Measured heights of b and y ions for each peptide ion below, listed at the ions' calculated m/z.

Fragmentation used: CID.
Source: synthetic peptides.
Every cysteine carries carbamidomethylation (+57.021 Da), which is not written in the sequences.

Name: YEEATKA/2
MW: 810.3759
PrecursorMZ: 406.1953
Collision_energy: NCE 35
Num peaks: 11
218.150 3 y2
293.113 56 b2
319.198 6 y3
361.671 15 b6++
390.235 19 y4
422.156 5 b3
493.193 4 b4
519.277 100 y5
594.241 6 b5
648.320 12 y6
722.336 6 b6

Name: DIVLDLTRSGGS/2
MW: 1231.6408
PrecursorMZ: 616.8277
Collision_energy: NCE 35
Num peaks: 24
220.093 2 y3
229.118 16 b2
307.125 30 y4
328.187 33 b3
441.271 17 b4
453.238 3 y9++
463.226 48 y5
463.769 12 b8++
502.772 33 y10++
507.285 9 b9++
535.796 12 b10++
556.298 17 b5
559.314 3 y11++
564.274 98 y6
669.382 25 b6
677.358 17 y7
770.429 36 b7
792.385 45 y8
905.469 42 y9
926.531 100 b8
1004.537 15 y10
1013.563 23 b9
1070.584 20 b10
1127.605 4 b11

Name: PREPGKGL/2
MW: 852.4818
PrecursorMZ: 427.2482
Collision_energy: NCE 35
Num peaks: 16
132.102 2 y1
189.123 12 y2
254.161 12 b2
317.218 5 y3
333.190 100 b6++
361.701 52 b7++
374.240 2 y4
378.722 2 y7++
383.204 27 b3
471.293 16 y5
480.257 3 b4
537.278 41 b5
600.335 2 y6
665.373 36 b6
722.394 1 b7
756.436 1 y7

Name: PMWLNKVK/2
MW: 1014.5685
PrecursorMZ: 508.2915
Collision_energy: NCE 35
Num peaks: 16
147.113 2 y1
229.101 21 b2
246.181 3 y2
374.276 3 y3
394.245 6 y6++
415.180 12 b3
435.239 3 b7++
459.765 18 y7++
488.319 14 y4
528.264 5 b4
601.403 20 y5
642.307 4 b5
770.402 12 b6
787.482 100 y6
869.470 25 b7
918.523 13 y7

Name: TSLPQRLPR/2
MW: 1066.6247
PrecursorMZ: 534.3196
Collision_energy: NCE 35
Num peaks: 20
175.119 38 y1
189.087 15 b2
271.182 6 y4++
272.172 53 y2
335.211 3 y5++
383.738 100 y6++
385.256 56 y3
398.737 3 b7++
399.224 6 b4
440.280 82 y7++
447.264 6 b8++
483.796 41 y8++
527.282 15 b5
541.357 9 y4
669.415 6 y5
683.383 41 b6
766.468 50 y6
796.468 38 b7
879.552 3 y7
893.520 29 b8

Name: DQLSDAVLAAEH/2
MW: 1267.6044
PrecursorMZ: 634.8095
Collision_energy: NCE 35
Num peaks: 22
244.093 41 b2
285.119 9 y2
355.695 1 y7++
356.156 38 y3
357.177 32 b3
427.194 60 y4
444.209 13 b4
456.725 1 y9++
513.267 3 y10++
540.278 72 y5
559.236 11 b5
577.296 4 y11++
639.346 4 y6
710.383 22 y7
729.341 37 b7
825.410 39 y8
842.425 44 b8
912.442 100 y9
913.463 78 b9
984.500 12 b10
1025.526 76 y10
1113.542 4 b11

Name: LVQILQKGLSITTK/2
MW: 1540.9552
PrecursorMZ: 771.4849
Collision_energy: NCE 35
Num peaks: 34
248.160 5 y2
341.218 60 b3
349.208 32 y3
412.274 4 b7++
424.266 4 y8++
440.784 3 b8++
454.302 42 b4
462.292 10 y4
488.295 4 y9++
497.326 2 b9++
540.842 10 b10++
544.837 7 y10++
549.324 40 y5
567.386 30 b5
601.379 11 y11++
647.908 7 b12++
662.408 17 y6
665.409 45 y12++
695.445 19 b6
698.432 3 b13++
714.943 18 y13++
719.430 100 y7
823.540 6 b7
847.525 65 y8
880.561 16 b8
975.583 55 y9
993.646 22 b9
1080.678 9 b10
1088.667 93 y10
1193.762 14 b11
1201.751 32 y11
1294.809 5 b12
1329.810 10 y12
1395.857 5 b13